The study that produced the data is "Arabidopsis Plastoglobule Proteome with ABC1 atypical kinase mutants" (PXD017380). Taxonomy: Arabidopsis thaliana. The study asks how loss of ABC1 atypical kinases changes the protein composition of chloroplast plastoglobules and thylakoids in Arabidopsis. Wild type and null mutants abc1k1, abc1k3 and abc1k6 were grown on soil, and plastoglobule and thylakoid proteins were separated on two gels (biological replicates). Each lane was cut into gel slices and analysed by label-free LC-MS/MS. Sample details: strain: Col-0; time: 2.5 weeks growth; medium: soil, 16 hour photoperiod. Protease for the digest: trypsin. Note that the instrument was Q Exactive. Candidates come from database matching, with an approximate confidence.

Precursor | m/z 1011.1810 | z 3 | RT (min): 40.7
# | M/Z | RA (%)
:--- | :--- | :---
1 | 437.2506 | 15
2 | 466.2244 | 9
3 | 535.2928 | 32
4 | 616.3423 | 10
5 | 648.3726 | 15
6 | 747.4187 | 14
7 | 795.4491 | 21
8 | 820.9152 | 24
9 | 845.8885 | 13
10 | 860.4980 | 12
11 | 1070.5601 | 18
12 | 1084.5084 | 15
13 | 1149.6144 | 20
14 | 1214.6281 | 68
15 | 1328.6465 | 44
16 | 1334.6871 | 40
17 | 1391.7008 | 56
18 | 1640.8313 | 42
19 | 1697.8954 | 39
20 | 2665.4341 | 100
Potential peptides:
1. LSHVGPGVLSMANAGPNTNGSQFFIC(+71.04)TIK (40%)
Observed mass: 3030.521 Da
Fragment ions: 535.29: y4, 648.37: y5, 795.45: y6, 1070.56: y8, 1214.63: y10, 1328.65: y11, 1640.83: y14, 820.92: y14²⁺, 437.25: b4, 747.42: b8, 860.50: b9, 1149.61: b12, 1334.69: b14, 1391.70: b15